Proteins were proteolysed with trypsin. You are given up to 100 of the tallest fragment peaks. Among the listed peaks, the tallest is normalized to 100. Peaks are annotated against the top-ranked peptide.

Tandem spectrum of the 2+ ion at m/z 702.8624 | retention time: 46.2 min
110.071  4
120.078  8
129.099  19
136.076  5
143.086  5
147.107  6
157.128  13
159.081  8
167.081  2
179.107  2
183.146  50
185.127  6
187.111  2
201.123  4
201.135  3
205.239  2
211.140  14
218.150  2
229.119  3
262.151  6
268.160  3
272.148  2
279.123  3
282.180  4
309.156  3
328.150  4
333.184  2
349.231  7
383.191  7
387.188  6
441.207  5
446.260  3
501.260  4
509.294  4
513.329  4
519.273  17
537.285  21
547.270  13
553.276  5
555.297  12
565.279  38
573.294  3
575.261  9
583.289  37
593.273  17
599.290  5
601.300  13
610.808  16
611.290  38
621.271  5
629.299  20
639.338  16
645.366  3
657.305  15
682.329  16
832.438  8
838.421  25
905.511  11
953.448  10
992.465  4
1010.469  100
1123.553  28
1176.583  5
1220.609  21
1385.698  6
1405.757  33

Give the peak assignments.
262.151 = y2 | 333.184 = y3 | 519.273 = y4 | 682.329 = y5 | 838.421 = y7 | 953.448 = y8 | 1010.469 = y9 | 1123.553 = y10 | 1220.609 = y11 | 610.808 = y11^2+ | 185.127 = b2 | 282.180 = b3 | 501.260 = y4-18 | 992.465 = y9-18 | 553.276 = y10-18^2+ | 383.191 = int(PIGD) | 136.076 = Y immonium

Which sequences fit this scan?
ALPIGDGVYWASR
Assignment confidence: probable
Runners-up: none